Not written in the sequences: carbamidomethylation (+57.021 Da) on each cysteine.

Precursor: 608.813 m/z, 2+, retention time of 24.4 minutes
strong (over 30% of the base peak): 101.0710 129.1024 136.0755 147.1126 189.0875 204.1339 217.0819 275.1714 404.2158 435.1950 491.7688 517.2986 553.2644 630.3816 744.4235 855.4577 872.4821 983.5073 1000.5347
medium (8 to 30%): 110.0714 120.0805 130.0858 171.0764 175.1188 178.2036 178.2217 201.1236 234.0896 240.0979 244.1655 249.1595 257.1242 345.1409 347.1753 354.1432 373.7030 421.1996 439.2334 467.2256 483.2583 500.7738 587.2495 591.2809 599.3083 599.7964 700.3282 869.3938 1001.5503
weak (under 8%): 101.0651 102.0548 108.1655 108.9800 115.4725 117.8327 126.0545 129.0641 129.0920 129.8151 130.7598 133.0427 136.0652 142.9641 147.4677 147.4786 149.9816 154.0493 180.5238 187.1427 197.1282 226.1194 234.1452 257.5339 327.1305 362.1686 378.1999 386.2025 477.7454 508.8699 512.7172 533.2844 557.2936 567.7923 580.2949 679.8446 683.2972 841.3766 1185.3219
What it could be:
  SEQQNILEAGK (99%)
Chemical formula: C50H85N15O20 | Monoisotopic mass: 1215.6095 Da | Explained intensity: 63% | Bonds covered: 9 of 10 | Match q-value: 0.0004 | Observed mass: 1215.611 Da
Marked peaks: {"immonium Q": 101.0710, "immonium E": 102.0548, "int(AG)": 129.0641, "y1-H2O": 129.1024, "y1-NH3": 130.0858, "y1": 147.1126, "a2": 189.0875, "y2": 204.1339, "b2": 217.0819, "int(QQ)": 257.1242, "y3": 275.1714, "b3-H2O": 327.1305, "b3": 345.1409, "y4-H2O": 386.2025, "y4": 404.2158, "y9-H2O(2+)": 491.7688, "y9(2+)": 500.7738, "y5": 517.2986, "y6": 630.3816, "b6-NH3": 683.2972, "b6": 700.3282, "y7": 744.4235, "y8-NH3": 855.4577, "y8": 872.4821, "y9-NH3": 983.5073, "y9": 1000.5347, "y9 iso1": 1001.5503}

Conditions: Sample details: run type: standard; material: synthetic tryptic peptide pool. These are HCD spectra acquired on Orbitrap Fusion ETD. The sample consists of synthetic peptides.